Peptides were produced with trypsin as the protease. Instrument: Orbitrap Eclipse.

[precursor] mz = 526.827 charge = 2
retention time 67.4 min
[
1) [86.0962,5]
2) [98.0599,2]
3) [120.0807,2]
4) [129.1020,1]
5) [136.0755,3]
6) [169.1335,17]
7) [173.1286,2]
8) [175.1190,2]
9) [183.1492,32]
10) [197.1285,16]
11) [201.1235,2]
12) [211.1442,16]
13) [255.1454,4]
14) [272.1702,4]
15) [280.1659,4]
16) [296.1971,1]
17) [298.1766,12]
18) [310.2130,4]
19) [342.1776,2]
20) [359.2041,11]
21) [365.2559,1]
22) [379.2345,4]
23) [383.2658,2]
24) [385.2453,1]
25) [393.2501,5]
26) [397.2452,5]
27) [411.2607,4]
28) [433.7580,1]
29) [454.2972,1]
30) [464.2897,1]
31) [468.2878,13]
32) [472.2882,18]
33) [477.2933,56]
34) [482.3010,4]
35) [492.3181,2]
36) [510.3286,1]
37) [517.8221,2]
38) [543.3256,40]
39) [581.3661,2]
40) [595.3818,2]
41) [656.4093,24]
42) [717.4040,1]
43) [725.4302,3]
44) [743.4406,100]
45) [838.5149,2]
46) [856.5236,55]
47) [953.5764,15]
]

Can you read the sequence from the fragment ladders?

The neutral mass calculated from the precursor m/z 526.827 and charge 2+ is 1051.639 Da.

y series, read from the C-terminus, starting from water plus a proton (19.018):
y1 175.1190: +156.1012 = R
y2 272.1702: +97.0512 = P
y3 359.2041: +87.0339 = S
y4 472.2882: +113.0841 = L/I
y5 543.3256: +71.0374 = A
y6 656.4093: +113.0837 = L/I
y7 743.4406: +87.0313 = S
y8 856.5236: +113.0830 = L/I
y9 953.5764: +97.0528 = P
Gap from the last y ion to MH+: 99.07 = V

b ions read from the N-terminal end; the starting point is a proton (1.007):
b2 197.1285: +196.1212 = possibly P + V (order not shown)
b3 310.2130: +113.0845 = L/I
b4 397.2452: +87.0322 = S
b5 510.3286: +113.0834 = L/I
b6 581.3661: +71.0375 = A

The assignment is VPLSLALSPR, and calculation gives its mass as 1051.639 Da. Note that the steps do not separate L from I.

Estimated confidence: almost certain
Peak annotations: y1 = 175.1190; y2 = 272.1702; y3 = 359.2041; y4 = 472.2882; y5 = 543.3256; y6 = 656.4093; y7 = 743.4406; y8 = 856.5236; y9 = 953.5764; y9^2+ = 477.2933; b2 = 197.1285; b3 = 310.2130; b4 = 397.2452; b5 = 510.3286; b6 = 581.3661; y2-17 = 255.1454; y3-17 = 342.1776; y7-18 = 725.4302; y8-18 = 838.5149; y9-18^2+ = 468.2878; b4-18 = 379.2345; b5-18 = 492.3181; a2 = 169.1335; parent-18^2+ = 517.8221; int LS-28 = 173.1286; int PL-28 = 183.1492; int LS = 201.1235; int PL = 211.1442; int PLS-18 = 280.1659; int PLS = 298.1766; int LSLA = 385.2453; int PLSL = 411.2607; int PLSLA = 482.3010; int PLSLAL = 595.3818; immonium L/I = 86.0962